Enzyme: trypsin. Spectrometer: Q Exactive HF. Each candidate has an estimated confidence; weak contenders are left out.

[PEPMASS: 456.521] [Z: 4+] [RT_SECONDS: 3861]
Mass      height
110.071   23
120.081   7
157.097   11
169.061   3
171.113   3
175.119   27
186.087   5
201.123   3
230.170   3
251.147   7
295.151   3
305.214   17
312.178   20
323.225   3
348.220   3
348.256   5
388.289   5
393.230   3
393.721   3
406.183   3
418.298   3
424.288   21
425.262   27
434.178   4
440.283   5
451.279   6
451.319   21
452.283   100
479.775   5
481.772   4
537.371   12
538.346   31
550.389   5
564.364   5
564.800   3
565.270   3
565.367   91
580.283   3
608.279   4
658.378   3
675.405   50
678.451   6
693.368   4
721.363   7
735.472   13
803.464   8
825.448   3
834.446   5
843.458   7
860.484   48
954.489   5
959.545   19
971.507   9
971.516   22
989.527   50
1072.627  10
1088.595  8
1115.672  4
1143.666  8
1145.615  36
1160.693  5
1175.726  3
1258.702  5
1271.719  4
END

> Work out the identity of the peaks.
175.119 [y1]; 312.178 [y2]; 425.262 [y3]; 538.346 [y4]; 675.405 [y5]; 803.464 [y6]; 860.484 [y7]; 989.527 [y8]; 1088.595 [y9]; 1145.615 [y10]; 1258.702 [y11]; 452.283 [b1]; 565.367 [b2]; 678.451 [b3]; 735.472 [b4]; 295.151 [y2-NH3]; 658.378 [y5-NH3]; 393.721 [y6-NH3^2+]; 843.458 [y7-NH3]; 971.516 [y8-H2O]; 564.800 [y10-NH3^2+]; 424.288 [a1]; 537.371 [a2]; 157.097 [int GV]; 171.113 [int LG]; 186.087 [int GQ]; 110.071 [Imm-H]; 120.081 [Imm-F]; 305.214 [cleaved tag]

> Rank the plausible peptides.
(tmtpro)-FLLGVEGQHLLHR
Reliability: high

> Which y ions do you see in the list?
y1, y2, y3, y4, y5, y6, y7, y8, y9, y10 and y11.

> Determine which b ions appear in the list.
b1, b2, b3 and b4.

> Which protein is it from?
Poly [ADP-ribose] polymerase (Parp10, A0A8I6AH37), residues 505 to 517.

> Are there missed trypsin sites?
No.